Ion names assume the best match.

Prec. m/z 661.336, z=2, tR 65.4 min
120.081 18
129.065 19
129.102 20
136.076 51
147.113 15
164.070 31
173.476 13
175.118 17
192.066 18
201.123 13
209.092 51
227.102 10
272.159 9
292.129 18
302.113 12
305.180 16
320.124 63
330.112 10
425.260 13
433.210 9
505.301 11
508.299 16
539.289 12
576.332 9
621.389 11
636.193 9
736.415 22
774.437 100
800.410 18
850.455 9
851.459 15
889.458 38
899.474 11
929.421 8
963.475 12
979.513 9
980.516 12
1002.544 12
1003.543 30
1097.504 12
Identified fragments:
- 147.113: y1 +K
- 305.180: y3 +SA
- 505.301: y5 +SI
- 576.332: y6 +A
- 774.437: y8 +PT
- 889.458: y9 +D
- 1002.544: y10 +L
- 192.066: b1 +(fo)-Y
- 320.124: b2 +Q
- 433.210: b3 +L
- 129.102: y1-H2O
- 201.123: y2-NH3
- 302.113: b2-H2O
- 164.070: a1
- 292.129: a2
- 272.159: int ASI
- 136.076: immonium Y
First choice: (fo)-YQLDPTASISAK [good, 90%]
Elemental formula: C58H92N14O21
Cleavages seen: 8 of 11
Taxon: Mus musculus

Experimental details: Sample: Mus musculus. Sample conditions: strain: CD-1 IGS. Proteins were proteolysed with trypsin. Data acquired on Orbitrap Fusion.